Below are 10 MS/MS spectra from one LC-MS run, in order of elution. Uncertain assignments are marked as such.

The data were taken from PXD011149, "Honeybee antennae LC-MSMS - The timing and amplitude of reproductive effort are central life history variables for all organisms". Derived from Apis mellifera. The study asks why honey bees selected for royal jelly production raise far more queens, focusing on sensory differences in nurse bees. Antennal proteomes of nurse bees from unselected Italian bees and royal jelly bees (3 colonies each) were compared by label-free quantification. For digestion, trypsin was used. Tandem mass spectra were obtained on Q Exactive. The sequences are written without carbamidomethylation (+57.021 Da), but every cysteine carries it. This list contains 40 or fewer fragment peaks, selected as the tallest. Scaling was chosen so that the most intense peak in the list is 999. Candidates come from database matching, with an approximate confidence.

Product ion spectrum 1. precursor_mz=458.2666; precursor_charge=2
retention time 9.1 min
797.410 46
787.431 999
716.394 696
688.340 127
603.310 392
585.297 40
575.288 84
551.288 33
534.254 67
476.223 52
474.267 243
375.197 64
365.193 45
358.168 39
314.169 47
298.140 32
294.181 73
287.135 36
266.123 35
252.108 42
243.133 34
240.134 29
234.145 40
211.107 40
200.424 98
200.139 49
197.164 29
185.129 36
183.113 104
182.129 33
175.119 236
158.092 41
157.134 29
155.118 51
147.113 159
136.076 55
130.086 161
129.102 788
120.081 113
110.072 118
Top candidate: KAIEVAER
Assignment confidence: 99%
Assigned peaks: 157.134 (internal AI-CO) | 158.092 (y1-NH3) | 175.119 (y1) | 182.129 (b2-H2O) | 183.113 (b2-NH3) | 185.129 (internal AI) | 200.139 (b2) | 243.133 (internal IE) | 287.135 (y2-NH3) | 314.169 (internal AIE) | 358.168 (y3-NH3) | 375.197 (y3) | 474.267 (y4) | 585.297 (y5-H2O) | 603.310 (y5) | 716.394 (y6) | 787.431 (y7)

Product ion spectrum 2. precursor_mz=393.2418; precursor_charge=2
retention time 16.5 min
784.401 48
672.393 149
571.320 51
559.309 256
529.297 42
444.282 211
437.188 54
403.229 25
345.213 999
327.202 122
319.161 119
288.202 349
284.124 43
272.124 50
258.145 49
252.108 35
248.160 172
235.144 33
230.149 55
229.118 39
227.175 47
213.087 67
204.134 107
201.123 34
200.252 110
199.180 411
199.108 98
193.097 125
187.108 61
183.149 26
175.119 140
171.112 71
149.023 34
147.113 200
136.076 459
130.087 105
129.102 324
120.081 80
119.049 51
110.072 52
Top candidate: LIDVPTK
Assignment confidence: 99%
Assigned peaks: 129.102 (y1-H2O) | 130.087 (y1-NH3) | 147.113 (y1) | 171.112 (internal PT-CO) | 199.108 (internal PT) | 199.180 (a2) | 201.123 (internal ID-CO) | 227.175 (b2) | 229.118 (internal ID) | 230.149 (y2-H2O) | 248.160 (y2) | 327.202 (y3-H2O) | 345.213 (y3) | 444.282 (y4) | 559.309 (y5) | 672.393 (y6)

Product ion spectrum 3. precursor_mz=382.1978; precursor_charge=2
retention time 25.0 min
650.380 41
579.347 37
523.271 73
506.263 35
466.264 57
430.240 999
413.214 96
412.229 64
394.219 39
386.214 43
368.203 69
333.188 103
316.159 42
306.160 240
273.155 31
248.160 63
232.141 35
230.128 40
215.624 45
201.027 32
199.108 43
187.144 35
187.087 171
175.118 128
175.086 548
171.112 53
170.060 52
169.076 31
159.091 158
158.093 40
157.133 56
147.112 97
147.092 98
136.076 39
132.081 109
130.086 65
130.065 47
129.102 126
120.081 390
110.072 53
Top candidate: none found

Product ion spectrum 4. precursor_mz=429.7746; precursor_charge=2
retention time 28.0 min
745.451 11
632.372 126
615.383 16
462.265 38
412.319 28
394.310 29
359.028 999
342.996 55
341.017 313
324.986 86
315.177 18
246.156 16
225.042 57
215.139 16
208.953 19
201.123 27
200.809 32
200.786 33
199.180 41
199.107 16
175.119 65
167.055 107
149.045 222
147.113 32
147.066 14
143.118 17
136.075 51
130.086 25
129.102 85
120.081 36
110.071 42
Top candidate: LLGIVTSR
Assignment confidence: 80%
Assigned peaks: 175.119 (y1) | 199.180 (a2) | 462.265 (y4) | 632.372 (y6) | 745.451 (y7)

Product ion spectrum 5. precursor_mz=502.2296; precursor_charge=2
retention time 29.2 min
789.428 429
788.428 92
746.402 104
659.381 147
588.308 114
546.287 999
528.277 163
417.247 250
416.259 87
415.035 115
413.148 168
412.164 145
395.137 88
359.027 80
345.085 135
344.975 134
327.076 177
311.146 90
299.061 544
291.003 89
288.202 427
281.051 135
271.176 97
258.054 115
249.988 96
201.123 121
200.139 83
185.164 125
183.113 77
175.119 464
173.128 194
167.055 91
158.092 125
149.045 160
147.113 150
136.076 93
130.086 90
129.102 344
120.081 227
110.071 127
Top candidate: not identified

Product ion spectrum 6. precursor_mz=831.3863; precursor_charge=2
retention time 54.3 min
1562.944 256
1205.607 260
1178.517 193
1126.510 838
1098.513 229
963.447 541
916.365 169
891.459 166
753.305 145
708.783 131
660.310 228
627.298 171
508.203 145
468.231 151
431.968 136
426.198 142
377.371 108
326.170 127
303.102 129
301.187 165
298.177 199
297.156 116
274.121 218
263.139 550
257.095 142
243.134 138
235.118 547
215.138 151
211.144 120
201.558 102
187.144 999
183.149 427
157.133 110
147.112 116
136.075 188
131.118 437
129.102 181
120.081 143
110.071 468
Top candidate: no peptide assigned

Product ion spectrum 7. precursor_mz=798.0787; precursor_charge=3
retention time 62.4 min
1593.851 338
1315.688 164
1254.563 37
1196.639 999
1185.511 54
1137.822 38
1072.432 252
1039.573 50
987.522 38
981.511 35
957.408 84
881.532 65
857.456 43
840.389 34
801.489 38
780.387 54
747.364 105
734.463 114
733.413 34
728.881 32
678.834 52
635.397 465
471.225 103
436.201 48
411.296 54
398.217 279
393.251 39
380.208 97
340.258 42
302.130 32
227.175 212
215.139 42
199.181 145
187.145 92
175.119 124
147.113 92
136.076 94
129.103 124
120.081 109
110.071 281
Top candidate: TIAAQHSSTDLEEQFVPLIHR
Assignment confidence: 90%
Assigned peaks: 110.071 (imm(H)) | 120.081 (imm(F)) | 175.119 (y1) | 187.145 (a2) | 215.139 (b2) | 635.397 (y5) | 734.463 (y6) | 881.532 (y7)

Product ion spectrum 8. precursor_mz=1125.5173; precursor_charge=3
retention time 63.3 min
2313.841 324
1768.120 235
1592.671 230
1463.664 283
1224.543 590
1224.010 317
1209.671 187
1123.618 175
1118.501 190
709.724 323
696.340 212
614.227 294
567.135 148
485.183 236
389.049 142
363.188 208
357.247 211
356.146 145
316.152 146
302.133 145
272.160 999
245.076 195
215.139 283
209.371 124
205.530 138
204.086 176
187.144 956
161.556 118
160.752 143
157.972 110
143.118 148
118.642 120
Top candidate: TLGISLDEVPEEEEIQEEESGPTEKQDSEK
Assignment confidence: 60%
Assigned peaks: 187.144 (a2) | 215.139 (b2) | 272.160 (b3) | 316.152 (internal SLD) | 356.146 (internal PEE) | 363.188 (y3) | 614.227 (internal PEEEE) | 1224.010 (y21 2+) | 1463.664 (y13) | 1592.671 (y14)

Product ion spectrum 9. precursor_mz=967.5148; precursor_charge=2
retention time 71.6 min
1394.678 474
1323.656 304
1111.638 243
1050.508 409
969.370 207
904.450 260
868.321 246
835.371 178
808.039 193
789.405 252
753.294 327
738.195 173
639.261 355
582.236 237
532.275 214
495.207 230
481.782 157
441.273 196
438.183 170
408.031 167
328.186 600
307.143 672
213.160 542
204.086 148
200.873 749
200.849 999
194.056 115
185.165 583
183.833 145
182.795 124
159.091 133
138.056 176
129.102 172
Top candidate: no reliable match

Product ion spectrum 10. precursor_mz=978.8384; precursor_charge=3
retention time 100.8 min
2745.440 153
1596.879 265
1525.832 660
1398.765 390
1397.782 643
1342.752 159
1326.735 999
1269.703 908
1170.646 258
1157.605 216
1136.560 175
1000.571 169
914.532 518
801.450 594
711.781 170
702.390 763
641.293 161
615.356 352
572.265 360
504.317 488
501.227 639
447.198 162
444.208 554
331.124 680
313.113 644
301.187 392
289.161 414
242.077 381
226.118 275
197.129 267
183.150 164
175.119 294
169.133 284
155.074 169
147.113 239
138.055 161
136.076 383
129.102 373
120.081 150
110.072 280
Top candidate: unassigned